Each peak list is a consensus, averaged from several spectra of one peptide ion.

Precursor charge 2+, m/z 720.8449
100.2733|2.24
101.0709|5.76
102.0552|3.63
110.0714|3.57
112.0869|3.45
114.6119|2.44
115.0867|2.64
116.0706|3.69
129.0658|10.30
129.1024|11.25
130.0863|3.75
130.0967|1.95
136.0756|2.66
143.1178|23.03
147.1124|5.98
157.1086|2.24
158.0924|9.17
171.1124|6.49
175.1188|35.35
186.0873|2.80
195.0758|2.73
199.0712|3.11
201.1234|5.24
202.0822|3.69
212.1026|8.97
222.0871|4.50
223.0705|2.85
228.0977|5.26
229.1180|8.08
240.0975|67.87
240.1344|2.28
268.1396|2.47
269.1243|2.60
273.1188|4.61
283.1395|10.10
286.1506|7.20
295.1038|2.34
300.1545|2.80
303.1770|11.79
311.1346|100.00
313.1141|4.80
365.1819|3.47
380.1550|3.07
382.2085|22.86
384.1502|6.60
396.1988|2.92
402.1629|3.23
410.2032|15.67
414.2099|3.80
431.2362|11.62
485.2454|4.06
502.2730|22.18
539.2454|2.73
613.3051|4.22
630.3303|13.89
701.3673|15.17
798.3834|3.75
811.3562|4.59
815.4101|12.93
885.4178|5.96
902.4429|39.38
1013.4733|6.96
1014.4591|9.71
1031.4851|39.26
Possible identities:
* Q[-17.0265]QAVESNAQAQQR (99%)
Modified residues: cyclisation to pyroglutamate on Q1
Matched intensity: 86%
Bond coverage: 11 of 12
Residues the ladder does not order: Q1-Q2
Ions assigned: 101.0709 = imm Q, 102.0552 = imm E, 112.0869 = imm R-NH3, 143.1178 = int AV-CO, 157.1086 = y1-H2O, 158.0924 = y1-NH3, 171.1124 = int AV, 175.1188 = y1, 186.0873 = int NA, 201.1234 = int VE-CO, 202.0822 = int SN, 212.1026 = a2, 222.0871 = b2-H2O, 223.0705 = b2-NH3, 229.1180 = int VE, 240.0975 = b2, 273.1188 = int SNA, 283.1395 = a3, 286.1506 = y2-NH3, 300.1545 = int AVE, 303.1770 = y2, 311.1346 = b3, 382.2085 = a4, 402.1629 = int ESNA, 410.2032 = b4, 414.2099 = y3-NH3, 431.2362 = y3, 485.2454 = y4-NH3, 502.2730 = y4, 539.2454 = b5, 613.3051 = y5-NH3, 630.3303 = y5, 701.3673 = y6, 798.3834 = y7-NH3, 811.3562 = b8, 815.4101 = y7, 885.4178 = y8-NH3, 902.4429 = y8, 1013.4733 = y9-H2O, 1014.4591 = y9-NH3, 1031.4851 = y9

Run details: Taxonomy: Escherichia coli. Method used for fragmentation: HCD.